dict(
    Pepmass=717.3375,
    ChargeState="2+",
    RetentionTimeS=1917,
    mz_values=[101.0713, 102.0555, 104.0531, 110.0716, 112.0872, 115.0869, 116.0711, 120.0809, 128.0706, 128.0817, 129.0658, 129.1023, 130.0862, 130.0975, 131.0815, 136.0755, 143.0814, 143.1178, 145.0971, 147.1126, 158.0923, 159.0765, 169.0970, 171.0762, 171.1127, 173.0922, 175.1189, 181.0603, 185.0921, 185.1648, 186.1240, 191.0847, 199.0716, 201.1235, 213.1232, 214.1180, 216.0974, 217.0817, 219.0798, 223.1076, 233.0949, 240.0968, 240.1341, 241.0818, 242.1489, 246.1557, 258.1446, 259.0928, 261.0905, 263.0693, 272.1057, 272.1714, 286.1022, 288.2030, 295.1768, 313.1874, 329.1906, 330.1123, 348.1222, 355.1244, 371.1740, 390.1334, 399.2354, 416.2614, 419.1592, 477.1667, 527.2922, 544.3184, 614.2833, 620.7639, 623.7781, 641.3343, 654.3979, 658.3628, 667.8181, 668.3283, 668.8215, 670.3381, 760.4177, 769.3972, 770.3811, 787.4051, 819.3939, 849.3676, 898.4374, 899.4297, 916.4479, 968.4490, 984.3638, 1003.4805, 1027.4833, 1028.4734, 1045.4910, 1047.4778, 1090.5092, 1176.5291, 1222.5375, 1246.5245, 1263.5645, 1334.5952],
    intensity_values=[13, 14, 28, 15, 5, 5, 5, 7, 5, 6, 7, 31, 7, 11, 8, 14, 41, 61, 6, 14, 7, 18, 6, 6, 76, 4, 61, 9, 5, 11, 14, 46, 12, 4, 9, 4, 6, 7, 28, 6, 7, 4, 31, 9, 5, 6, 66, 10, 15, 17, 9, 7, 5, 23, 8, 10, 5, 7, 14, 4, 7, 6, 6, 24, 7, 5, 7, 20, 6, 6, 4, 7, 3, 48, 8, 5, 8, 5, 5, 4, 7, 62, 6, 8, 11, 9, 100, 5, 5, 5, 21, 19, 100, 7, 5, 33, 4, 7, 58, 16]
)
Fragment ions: 175.1189 (y1 +R) | 288.2030 (y2 +L) | 416.2614 (y3 +Q) | 544.3184 (y4 +Q) | 658.3628 (y5 +N) | 787.4051 (y6 +E) | 916.4479 (y7 +E) | 1045.4910 (y8 +E) | 1176.5291 (y9 +M) | 1263.5645 (y10 +S) | 1334.5952 (y11 +A) | 171.1127 (b2 +VA) | 258.1446 (b3 +S) | 158.0923 (y1-NH3) | 399.2354 (y3-NH3) | 527.2922 (y4-NH3) | 641.3343 (y5-NH3) | 769.3972 (y6-H2O) | 770.3811 (y6-NH3) | 898.4374 (y7-H2O) | 899.4297 (y7-NH3) | 1027.4833 (y8-H2O) | 1028.4734 (y8-NH3) | 623.7781 (y10-NH3(2+)) | 240.1341 (b3-H2O) | 371.1740 (b4-H2O) | 143.1178 (a2) | 131.0815 (internal-AS-CO) | 159.0765 (internal-AS) | 191.0847 (internal-SM-CO) | 219.0798 (internal-SM) | 233.0949 (internal-ME-CO) | 241.0818 (internal-EE-H2O) | 242.1489 (internal-QL) | 259.0928 (internal-EE) | 261.0905 (internal-ME) | 330.1123 (internal-SME-H2O) | 348.1222 (internal-SME) | 390.1334 (internal-MEE) | 419.1592 (internal-ASME) | 477.1667 (internal-SMEE) | 101.0713 (Imm-Q) | 102.0555 (Imm-E) | 104.0531 (Imm-M) | 112.0872 (Imm-R-NH3)
First choice: VASMEEENQQLR
Reliability: 99%
Close rivals: none found
Modified residues: none | Chemical formula: C57H96N18O23S | Calculated monoisotopic mass: 1432.6616 Da | Bond coverage: 11 of 11 | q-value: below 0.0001 | Protein match: Protein spindle-F (spn-F, Q9V9Y9) | Position in protein: 51-62 | Protein's organism: Drosophila melanogaster | Observed mass: 1432.660 Da | Residues whose order the peaks leave open: none

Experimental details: Source organism: Drosophila melanogaster. Digestion was done with trypsin. Instrument used: Q Exactive. Fragmentation used: HCD.